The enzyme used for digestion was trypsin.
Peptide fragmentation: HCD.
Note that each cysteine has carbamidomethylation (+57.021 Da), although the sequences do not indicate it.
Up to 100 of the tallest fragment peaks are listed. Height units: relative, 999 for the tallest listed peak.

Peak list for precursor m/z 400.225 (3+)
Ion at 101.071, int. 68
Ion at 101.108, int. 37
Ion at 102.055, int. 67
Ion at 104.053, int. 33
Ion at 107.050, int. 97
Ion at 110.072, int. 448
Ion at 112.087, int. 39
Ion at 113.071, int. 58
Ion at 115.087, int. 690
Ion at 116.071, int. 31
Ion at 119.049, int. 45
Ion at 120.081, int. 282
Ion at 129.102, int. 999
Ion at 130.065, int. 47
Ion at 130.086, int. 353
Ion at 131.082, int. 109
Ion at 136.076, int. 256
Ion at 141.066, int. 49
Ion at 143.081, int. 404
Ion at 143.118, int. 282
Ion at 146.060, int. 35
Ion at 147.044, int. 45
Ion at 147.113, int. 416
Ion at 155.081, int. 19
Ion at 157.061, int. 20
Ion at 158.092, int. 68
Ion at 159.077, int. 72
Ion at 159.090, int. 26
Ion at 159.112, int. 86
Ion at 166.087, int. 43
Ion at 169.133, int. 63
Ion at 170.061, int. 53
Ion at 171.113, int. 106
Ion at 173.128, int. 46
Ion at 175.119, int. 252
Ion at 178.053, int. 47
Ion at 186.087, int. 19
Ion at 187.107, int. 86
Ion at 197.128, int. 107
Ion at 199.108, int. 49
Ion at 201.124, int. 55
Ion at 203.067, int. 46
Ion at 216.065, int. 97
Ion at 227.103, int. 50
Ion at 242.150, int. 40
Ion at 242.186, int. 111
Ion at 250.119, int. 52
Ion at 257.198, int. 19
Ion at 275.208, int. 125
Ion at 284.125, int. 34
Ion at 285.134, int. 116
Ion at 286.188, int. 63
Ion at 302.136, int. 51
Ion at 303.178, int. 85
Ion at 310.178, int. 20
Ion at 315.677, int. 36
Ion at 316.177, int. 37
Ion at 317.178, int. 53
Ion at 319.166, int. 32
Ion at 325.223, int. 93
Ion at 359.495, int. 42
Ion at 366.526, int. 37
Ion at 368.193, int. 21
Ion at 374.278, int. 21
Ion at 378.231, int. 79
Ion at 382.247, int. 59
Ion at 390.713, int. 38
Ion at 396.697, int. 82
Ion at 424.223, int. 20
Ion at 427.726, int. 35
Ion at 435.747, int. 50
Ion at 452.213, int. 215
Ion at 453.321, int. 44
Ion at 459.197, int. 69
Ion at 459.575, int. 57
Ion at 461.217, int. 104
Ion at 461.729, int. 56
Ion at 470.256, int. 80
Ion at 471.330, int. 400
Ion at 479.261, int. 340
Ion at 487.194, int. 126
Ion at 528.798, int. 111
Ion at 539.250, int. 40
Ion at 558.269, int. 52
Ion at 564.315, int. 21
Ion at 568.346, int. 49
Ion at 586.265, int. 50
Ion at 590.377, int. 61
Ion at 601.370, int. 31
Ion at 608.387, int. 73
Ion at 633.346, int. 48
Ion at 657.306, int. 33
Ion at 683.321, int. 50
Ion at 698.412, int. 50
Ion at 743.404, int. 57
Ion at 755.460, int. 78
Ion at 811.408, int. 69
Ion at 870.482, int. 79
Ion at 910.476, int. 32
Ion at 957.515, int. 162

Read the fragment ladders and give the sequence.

With a charge of 3+, the precursor at m/z 400.225 amounts to 1197.653 Da as a neutral molecule.

y ladder, starting at 19.018 for water plus a proton, read from the C-terminus:
y1 147.113: +128.095 = K
y2 275.208: +128.095 = K
y3 374.278: +99.070 = V
y4 471.330: +97.052 = P
y5 608.387: +137.057 = H
y6 755.460: +147.073 = F
y7 870.482: +115.022 = D
y8 957.515: +87.033 = S
Subtracting the last y ion from MH+: 241.15 = a gap consistent with L/I + Q

The b ions, taken from the N-terminus, build up from a proton (1.007):
b2 143.081: +142.074 = a gap consistent with A + A
b3 242.150: +99.069 = V

Partial sequence: <142.074>VSDFHPVKK.

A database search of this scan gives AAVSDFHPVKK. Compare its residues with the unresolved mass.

- AA: calculated 142.074, observed 142.074
Whole peptide: calculated 1197.651 Da, measured 1197.653.

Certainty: 99%
Fragment annotation: 101.11 Imm-K, 110.07 Imm-H, 115.09 a2, 120.08 Imm-F, 129.10 y1-H2O, 130.09 y1-NH3, 143.08 b2, 143.12 internal AV-CO, 147.11 y1, 159.11 internal VS-CO, 169.13 internal PV-CO, 171.11 internal AV, 187.11 internal VS, 197.13 internal PV, 203.07 internal SD, 242.15 b3, 257.20 y2-H2O, 275.21 y2, 284.13 internal VSD-H2O, 285.13 internal FH, 302.14 internal VSD, 325.22 internal PVK, 374.28 y3, 378.23 y6++, 435.75 y7++, 453.32 y4-H2O, 470.26 y8-H2O++, 471.33 y4, 479.26 y8++, 487.19 internal SDFH, 528.80 y9++, 564.32 y10++, 608.39 y5, 755.46 y6, 870.48 y7, 957.52 y8